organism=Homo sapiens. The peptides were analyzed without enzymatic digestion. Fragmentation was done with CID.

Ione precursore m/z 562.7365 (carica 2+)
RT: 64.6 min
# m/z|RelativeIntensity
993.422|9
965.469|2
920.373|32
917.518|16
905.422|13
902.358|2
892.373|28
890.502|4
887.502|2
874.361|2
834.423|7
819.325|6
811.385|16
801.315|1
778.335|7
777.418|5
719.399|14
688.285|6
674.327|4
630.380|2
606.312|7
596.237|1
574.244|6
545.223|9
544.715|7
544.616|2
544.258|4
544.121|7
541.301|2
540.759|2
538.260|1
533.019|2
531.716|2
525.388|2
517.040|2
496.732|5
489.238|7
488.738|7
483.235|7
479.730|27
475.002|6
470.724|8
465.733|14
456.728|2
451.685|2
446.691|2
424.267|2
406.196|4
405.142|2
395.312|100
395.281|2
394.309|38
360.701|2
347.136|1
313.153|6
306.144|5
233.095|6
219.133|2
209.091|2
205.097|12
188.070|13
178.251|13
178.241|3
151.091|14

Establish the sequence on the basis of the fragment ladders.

The precursor sits at m/z 562.7365 with charge 2+, so the neutral mass is 1123.458 Da.

y-ion series, C-terminus onward, starting at 19.018 (water plus a proton):
y1 205.097: +186.079 = W
y2 306.144: +101.047 = T
y4 574.244: +268.100 = possibly H + M
y6 778.335: +204.091 = possibly F + G
y7 892.373: +114.038 = N
y8 993.422: +101.049 = T
The whole peptide (MH+) lies 131.04 above the last y ion, matching M

b ions: N-terminus first, starting mass one proton (1.007):
b2 233.095: +232.088 = possibly M + T
b3 347.136: +114.041 = N
b? 688.285: +341.149 = a stretch that the mass alone does not identify
b? 819.325: +131.040 = M
b? 920.373: +101.048 = T
Remaining mass between the last b ion and MH+ - H2O: 186.08 = W

Joining the ladders at b 688.285 and y 574.244: 137.06 = H

Combined: MTN<204.091>HMTW. These steps give only the mass of each gap.

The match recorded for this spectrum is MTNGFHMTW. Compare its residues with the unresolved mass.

204.091: GF, 204.090 by calculation
The peptide's calculated mass is 1123.458 Da.

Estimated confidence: 99%
What each peak is:
y1: 205.097
y2: 306.144
y4: 574.244
y6: 778.335
y7: 892.373
y7++: 446.691
y8: 993.422
b2: 233.095
b3: 347.136
b6: 688.285
b7: 819.325
b8: 920.373
y7-H2O: 874.361
b7-H2O: 801.315
b8-H2O: 902.358
b8-H2O++: 451.685